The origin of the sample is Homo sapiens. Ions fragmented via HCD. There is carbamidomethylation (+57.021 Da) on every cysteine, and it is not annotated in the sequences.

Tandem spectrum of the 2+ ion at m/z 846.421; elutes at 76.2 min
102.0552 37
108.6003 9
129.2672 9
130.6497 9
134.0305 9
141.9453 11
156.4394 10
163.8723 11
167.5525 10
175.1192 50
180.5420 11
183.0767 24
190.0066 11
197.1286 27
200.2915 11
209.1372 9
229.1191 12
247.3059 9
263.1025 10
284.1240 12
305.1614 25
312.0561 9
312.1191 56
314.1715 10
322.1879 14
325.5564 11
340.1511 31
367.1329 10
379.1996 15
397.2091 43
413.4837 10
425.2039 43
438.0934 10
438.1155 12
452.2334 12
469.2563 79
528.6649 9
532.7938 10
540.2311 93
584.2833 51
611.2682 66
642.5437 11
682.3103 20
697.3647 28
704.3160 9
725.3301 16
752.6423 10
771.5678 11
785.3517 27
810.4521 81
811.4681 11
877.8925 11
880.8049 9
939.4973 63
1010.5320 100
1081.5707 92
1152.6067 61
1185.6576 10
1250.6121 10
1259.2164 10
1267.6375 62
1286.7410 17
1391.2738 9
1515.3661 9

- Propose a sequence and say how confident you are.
  [Gln->pyro-Glu]-QAEIDAAAELIDFFR, confident, 99%

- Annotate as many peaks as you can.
  immonium E (102.0552), y(1) (175.1192), b(2) (183.0767), internal ID (229.1191), internal DF (263.1025), a(3) (284.1240), y(2)-NH3 (305.1614), b(3) (312.1191), internal AEI (314.1715), y(2) (322.1879), a(4) (397.2091), b(4) (425.2039), y(3)-NH3 (452.2334), y(3) (469.2563), b(5) (540.2311), y(4) (584.2833), b(6) (611.2682), b(7) (682.3103), y(5) (697.3647), y(6) (810.4521), y(7) (939.4973), y(8) (1010.5320), y(9) (1081.5707), y(10) (1152.6067), y(11)-NH3 (1250.6121), y(11) (1267.6375)

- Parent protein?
  Delta-1-pyrroline-5-carboxylate dehydrogenase, mitochondrial (ALDH4A1, P30038), residues 157 to 171.

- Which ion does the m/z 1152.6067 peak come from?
  The peak at m/z 1152.6067 belongs to y(10), i.e. the last 10 residues (AAAELIDFFR), charge 1+.

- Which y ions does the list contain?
  y1, y2, y3, y4, y5, y6, y7, y8, y9, y10 and y11.

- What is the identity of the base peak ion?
  The peak at m/z 1010.5320 is y(8): the last 8 residues (AELIDFFR), charge 1+.